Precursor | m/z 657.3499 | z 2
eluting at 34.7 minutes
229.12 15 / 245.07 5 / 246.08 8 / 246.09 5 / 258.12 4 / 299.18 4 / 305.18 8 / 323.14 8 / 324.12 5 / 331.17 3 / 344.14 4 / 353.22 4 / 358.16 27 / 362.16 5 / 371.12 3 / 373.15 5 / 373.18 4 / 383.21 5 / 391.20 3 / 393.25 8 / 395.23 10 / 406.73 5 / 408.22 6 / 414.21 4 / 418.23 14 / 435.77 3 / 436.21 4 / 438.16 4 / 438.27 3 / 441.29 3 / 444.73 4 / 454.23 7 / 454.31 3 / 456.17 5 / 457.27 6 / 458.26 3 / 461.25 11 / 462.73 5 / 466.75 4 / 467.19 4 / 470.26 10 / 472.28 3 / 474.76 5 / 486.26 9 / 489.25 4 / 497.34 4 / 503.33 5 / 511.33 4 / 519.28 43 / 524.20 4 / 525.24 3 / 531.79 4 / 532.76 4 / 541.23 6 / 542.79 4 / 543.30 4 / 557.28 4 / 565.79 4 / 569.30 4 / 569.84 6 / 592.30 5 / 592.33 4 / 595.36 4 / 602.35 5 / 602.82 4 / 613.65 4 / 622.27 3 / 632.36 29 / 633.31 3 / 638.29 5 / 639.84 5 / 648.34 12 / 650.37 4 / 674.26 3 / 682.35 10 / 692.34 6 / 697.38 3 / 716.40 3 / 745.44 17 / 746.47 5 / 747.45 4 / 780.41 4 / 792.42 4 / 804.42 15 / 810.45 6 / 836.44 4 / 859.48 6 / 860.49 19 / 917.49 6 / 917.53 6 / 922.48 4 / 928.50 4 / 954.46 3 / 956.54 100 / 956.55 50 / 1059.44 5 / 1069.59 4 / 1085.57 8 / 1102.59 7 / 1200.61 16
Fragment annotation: y4+ 418.23, y5+ +T 519.28, y6+ +L 632.36, y7+ +L 745.44, y8+ +N 859.48, y9+ +P 956.54, y10+ +E 1085.57, y10++ 543.30, y11+ +D 1200.61, b2+ +LD 229.12, b3+ +E 358.16, b6+ +PNL 682.35, y9-NH3++ 470.26, y11-NH3++ 592.30, precursor-H2O++ 648.34, internal-EPNL 454.23, internal-DEPN 456.17, internal-LLTE 457.27
Proposed peptide: LDEPNLLTEAAK [99%]
Modifications: none
Elemental formula: C57H96N14O21
Theoretical neutral mass: 1312.6874 Da
Error: -1.7 ppm
Bonds covered: 8 of 11
Protein: ABC transporter, periplasmic substrate-binding protein (BruAb1_1026, Q57DA8)
Location: 118-129
Organism: Brucella abortus
Precursor neutral mass: 1312.685 Da

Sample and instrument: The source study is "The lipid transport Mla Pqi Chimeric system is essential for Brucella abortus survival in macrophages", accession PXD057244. The sample material stems from Brucella abortus. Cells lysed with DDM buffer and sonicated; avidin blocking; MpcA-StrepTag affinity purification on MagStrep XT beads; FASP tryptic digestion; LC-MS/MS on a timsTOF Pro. Recorded for this sample: material: cell lysate; extract: Strep-tag affinity pull-down of MpcA (MagStrep XT beads). The digesting enzyme was trypsin. Source instrument: timsTOF Pro.